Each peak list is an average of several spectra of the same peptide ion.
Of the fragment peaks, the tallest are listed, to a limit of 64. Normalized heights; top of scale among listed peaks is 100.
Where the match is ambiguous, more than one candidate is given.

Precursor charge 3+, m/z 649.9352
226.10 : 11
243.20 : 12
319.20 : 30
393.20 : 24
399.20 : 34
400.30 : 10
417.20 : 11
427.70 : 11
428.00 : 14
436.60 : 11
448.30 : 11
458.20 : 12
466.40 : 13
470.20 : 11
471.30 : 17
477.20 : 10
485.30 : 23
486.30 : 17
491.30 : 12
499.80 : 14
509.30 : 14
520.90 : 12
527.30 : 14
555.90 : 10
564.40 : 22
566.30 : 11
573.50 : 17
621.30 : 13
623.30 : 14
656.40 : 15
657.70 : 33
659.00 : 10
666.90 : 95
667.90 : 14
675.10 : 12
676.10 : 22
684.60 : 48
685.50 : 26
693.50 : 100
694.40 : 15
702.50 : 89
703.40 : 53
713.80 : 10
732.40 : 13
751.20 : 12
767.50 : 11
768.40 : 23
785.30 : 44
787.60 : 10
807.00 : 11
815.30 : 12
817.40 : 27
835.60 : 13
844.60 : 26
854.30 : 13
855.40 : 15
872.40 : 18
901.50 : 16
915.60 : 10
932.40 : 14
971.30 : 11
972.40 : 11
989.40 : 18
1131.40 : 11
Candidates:
#1 NQNQGNESSGDNSAPEGDK - secure
Modified residues: none
Formula: C73H114N26O37
Calculated mass: 1946.7838 Da
Share of listed intensity explained: 53%
Backbone bonds with an ion: 14 of 18
Species: Schizosaccharomyces pombe
Order taken from the database: N1-Q2, N3-Q4, G5-N6, G17-D18
Assignments: y3 319.20, y4 448.30, y7 703.40, y8 817.40, y9 932.40, y10 989.40, y15(2+) 732.40, b2 243.20, b4 485.30, b6 656.40, b7 785.30, b8 872.40, b11 1131.40, b11(2+) 566.30, b12(2+) 623.30, b13(2+) 666.90, b14(2+) 702.50, b16(2+) 815.30, b18(2+) 901.50, y5-H2O 527.30, b2-NH3 226.10, b8-NH3 855.40, b13-H2O(2+) 657.70, b14-H2O(2+) 693.50

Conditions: Sample from Schizosaccharomyces pombe. These are CID spectra. Fragment m/z values are accurate only to about 0.5.